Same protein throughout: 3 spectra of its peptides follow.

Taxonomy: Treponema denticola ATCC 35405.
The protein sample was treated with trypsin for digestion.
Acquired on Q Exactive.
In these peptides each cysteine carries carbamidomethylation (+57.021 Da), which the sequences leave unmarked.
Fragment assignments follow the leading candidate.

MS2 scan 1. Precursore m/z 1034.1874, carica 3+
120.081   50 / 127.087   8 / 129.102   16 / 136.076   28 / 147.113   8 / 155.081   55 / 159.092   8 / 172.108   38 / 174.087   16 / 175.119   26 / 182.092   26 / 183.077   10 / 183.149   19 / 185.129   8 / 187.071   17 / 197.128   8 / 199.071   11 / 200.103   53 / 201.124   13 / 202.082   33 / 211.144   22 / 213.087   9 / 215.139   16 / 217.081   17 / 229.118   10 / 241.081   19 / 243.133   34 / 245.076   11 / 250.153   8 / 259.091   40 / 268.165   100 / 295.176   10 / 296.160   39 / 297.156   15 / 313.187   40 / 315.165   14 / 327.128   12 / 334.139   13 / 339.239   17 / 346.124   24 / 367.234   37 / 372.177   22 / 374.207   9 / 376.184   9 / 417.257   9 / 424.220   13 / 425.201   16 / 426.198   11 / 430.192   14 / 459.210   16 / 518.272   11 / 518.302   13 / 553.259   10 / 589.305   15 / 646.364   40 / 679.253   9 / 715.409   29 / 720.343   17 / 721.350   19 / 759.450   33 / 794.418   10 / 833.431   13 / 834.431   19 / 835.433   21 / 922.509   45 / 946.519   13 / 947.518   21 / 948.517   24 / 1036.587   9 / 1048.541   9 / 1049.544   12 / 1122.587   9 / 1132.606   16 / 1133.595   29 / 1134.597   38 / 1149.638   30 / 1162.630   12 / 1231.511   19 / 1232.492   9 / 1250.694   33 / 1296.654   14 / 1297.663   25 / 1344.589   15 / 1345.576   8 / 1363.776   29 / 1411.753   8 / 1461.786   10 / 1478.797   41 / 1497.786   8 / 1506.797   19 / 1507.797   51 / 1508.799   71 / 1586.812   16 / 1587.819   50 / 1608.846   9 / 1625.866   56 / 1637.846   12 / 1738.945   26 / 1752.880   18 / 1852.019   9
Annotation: imm(F) = 120.081 | y1-H2O = 129.102 | imm(Y) = 136.076 | y1 = 147.113 | a2 = 172.108 | b2-H2O = 182.092 | b2-NH3 = 183.077 | b2 = 200.103 | b3-H2O = 295.176 | b3-NH3 = 296.160 | b3 = 313.187 | internal EFG = 334.139 | internal ESE = 346.124 | internal IEE = 372.177 | internal LFD = 376.184 | y3 = 417.257 | b4-H2O = 424.220 | b4-NH3 = 425.201 | internal SEEL = 459.210 | y4 = 518.302 | b5-H2O = 553.259 | y5 = 646.364 | y6 = 759.450 | y7 = 922.509 | y9-NH3 = 1132.606 | y9 = 1149.638 | b11-H2O = 1231.511 | b11-NH3 = 1232.492 | y10 = 1250.694 | b12-H2O = 1344.589 | b12-NH3 = 1345.576 | y11 = 1363.776 | y12 = 1478.797 | y13-NH3 = 1608.846 | y13 = 1625.866 | y14 = 1738.945 | y15 = 1852.019
Ranked matches:
- QAIEEFGESEELLFDLTNLYIQTNRK (high, 99%)

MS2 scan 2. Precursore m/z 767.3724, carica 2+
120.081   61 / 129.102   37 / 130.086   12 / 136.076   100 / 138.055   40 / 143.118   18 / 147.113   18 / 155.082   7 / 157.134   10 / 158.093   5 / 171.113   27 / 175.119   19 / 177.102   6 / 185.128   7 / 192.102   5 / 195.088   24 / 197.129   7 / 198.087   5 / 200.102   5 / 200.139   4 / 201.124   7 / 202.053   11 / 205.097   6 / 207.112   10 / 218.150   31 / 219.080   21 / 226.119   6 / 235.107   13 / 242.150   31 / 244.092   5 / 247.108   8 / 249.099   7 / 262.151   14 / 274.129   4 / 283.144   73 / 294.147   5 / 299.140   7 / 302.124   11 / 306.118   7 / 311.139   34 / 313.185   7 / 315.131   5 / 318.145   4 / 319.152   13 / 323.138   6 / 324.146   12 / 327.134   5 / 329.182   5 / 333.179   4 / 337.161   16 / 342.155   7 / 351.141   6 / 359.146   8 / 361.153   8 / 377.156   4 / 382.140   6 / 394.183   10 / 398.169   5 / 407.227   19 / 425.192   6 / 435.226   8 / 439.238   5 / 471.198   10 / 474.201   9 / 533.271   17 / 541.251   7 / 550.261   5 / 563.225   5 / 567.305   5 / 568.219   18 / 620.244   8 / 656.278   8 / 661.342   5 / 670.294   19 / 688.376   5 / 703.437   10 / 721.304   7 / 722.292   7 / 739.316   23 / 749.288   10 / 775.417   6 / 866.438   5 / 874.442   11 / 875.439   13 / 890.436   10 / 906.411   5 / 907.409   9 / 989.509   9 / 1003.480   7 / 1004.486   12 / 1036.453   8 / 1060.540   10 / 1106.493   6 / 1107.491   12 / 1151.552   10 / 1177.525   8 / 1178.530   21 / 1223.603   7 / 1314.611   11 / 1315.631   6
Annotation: imm(F) = 120.081 | y1-H2O = 129.102 | y1-NH3 = 130.086 | imm(Y) = 136.076 | y1 = 147.113 | y2-H2O = 200.139 | y2-NH3 = 201.124 | y2 = 218.150 | a2 = 283.144 | b2 = 311.139 | y3-H2O = 329.182 | internal YYA = 398.169 | b3 = 474.201 | y4 = 533.271 | y7 = 890.436 | y8 = 989.509 | y9 = 1060.540 | y10 = 1223.603
Ranked matches:
- FYYAVDNKWEAK (high, 99%)
Probable second peptide in the scan: AM(+15.99)YFEGENGTQIR, 2+, precursor 766.35. Ions: y1 = 175.119 | b2 = 219.080 | b3 = 382.140 | y6 = 688.376 | y8 = 874.442 | y9 = 1003.480

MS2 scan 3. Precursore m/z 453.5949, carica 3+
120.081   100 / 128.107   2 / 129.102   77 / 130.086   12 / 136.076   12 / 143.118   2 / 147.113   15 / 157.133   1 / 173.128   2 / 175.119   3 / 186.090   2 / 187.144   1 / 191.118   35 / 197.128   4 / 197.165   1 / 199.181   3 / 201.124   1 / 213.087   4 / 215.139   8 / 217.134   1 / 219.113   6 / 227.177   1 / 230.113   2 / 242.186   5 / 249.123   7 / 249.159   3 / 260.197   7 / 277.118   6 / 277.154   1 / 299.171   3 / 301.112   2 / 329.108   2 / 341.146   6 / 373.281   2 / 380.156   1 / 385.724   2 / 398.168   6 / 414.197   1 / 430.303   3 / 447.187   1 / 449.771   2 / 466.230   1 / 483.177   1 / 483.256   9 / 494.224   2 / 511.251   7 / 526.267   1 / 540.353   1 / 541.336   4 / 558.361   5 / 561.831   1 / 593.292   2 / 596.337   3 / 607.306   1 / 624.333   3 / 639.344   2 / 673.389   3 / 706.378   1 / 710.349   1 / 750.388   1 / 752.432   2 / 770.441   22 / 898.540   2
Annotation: imm(F) = 120.081 | y1-H2O = 129.102 | y1-NH3 = 130.086 | y1 = 147.113 | y3(2+) = 187.144 | a2 = 191.118 | internal LL-CO = 199.181 | internal PD = 213.087 | b2 = 219.113 | internal LL = 227.177 | y2-H2O = 242.186 | internal FE-CO = 249.123 | y2 = 260.197 | internal FE = 277.118 | internal QGL = 299.171 | internal DQG = 301.112 | internal PDQ = 341.146 | y3 = 373.281 | y7(2+) = 385.724 | internal PDQG = 398.168 | internal DQGL = 414.197 | y4 = 430.303 | y8(2+) = 449.771 | internal PDQGL = 511.251 | y5-NH3 = 541.336 | y5 = 558.361 | y10-H2O(2+) = 561.831 | internal PDQGLL = 624.333 | y6 = 673.389 | y7-H2O = 752.432 | y7 = 770.441 | y8 = 898.540
Ranked matches:
- AFELKPDQGLLK (high, 99%)

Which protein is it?
TPR domain protein (TDE_1687, Q73M24).

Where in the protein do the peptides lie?
AFELKPDQGLLK (381-392), FYYAVDNKWEAK (452-463), QAIEEFGESEELLFDLTNLYIQTNRK (707-732).

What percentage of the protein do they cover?
That is 50 of 760 residues, so 7%.